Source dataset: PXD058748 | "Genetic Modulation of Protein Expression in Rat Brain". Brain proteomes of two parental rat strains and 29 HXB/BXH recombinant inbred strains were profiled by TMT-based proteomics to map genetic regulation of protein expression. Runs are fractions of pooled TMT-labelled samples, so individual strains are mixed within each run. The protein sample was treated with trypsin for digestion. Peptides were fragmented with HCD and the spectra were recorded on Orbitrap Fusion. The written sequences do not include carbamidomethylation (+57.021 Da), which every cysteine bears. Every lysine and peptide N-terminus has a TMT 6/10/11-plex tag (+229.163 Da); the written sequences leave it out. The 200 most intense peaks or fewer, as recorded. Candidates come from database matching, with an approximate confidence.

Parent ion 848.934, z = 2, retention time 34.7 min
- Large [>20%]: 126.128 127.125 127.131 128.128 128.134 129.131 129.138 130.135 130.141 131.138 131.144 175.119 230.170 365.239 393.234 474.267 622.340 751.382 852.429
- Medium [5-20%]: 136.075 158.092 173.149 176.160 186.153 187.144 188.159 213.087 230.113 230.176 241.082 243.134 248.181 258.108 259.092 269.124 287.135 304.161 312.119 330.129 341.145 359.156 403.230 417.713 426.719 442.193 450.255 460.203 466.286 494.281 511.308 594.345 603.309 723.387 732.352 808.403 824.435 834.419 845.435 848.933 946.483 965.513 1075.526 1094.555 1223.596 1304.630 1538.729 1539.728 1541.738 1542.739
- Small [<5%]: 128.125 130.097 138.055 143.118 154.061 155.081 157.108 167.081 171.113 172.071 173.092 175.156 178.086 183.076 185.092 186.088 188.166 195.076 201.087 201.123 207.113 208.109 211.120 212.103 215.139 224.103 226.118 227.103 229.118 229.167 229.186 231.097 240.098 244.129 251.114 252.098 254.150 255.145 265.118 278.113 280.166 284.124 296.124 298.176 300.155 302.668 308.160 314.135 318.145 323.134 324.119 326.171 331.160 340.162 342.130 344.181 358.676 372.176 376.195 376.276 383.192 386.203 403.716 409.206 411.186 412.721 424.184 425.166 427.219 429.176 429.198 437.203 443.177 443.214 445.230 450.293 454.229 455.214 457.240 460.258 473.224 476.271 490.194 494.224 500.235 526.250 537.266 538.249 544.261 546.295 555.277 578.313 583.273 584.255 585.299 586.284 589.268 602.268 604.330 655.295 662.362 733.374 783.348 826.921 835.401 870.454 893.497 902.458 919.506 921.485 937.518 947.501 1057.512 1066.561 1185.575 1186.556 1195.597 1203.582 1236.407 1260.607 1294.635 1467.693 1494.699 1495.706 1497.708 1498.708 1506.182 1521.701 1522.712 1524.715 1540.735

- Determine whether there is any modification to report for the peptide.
  No, there is none to report.

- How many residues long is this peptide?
  A total of 12 residues.

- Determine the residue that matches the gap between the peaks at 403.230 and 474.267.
  Gap: 71.037 | Match: alanine (A) | Residue mass: 71.037

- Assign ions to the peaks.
  175.12: y1, 304.16: y2, 403.23: y3, 474.27: y4, 603.31: y5, 732.35: y6, 845.44: y7, 946.48: y8, 1075.53: y9, 1203.58: y10, 1304.63: y11, 393.23: b1, 494.28: b2, 622.34: b3, 751.38: b4, 852.43: b5, 965.51: b6, 1094.56: b7, 1223.60: b8, 1294.64: b9, 157.11: y1-18, 158.09: y1-17, 287.14: y2-17, 386.20: y3-17, 457.24: y4-17, 585.30: y5-18, 586.28: y5-17, 1057.51: y9-18, 1185.58: y10-18, 1186.56: y10-17, 476.27: b2-18, 604.33: b3-18, 733.37: b4-18, 834.42: b5-18, 835.40: b5-17, 947.50: b6-18, 365.24: a1, 466.29: a2, 594.35: a3, 723.39: a4, 824.44: a5, 937.52: a6, 1066.56: a7, 1195.60: a8, 848.93: p^2+, 143.12: int(AV-28), 171.11: int(AV), 173.09: int(EA-28), 183.08: int(EA-18), 187.14: int(TI-28), 201.09: int(EA), 201.12: int(VE-28), 212.10: int(TQ-18), 213.09: int(ET-18), 215.14: int(TI), 229.12: int(VE), 230.11: int(TQ), 231.10: int(ET), 240.10: int(QE-18), 241.08: int(EE-18), 243.13: int(IE), 258.11: int(QE), 259.09: int(EE), 300.16: int(EAV), 312.12: int(EEA-18), 326.17: int(ETI-18), 330.13: int(EEA), 341.15: int(TQE-18), 344.18: int(ETI), 359.16: int(TQE), 372.18: int(IEE), 429.20: int(EEAV), 443.21: int(IEEA), 460.20: int(TQET), 473.22: int(ETIE), 136.08: immonium Y, 230.17: tag ion, 126.13: tag reporter, 127.13: tag reporter, 127.13: tag reporter, 128.13: tag reporter, 128.13: tag reporter, 128.13: tag reporter, 129.13: tag reporter, 129.14: tag reporter, 130.14: tag reporter, 130.14: tag reporter, 131.14: tag reporter, 131.14: tag reporter

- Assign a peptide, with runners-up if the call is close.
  {"YTQETIEEAVER": 0.99}

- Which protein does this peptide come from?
  von Willebrand factor A domain-containing protein 5A (Vwa5a, Q75WE7), residues 345 to 356.

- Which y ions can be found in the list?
  y1, y2, y3, y4, y5, y6, y7, y8, y9, y10 and y11.

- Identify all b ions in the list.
  b1, b2, b3, b4, b5, b6, b7, b8 and b9.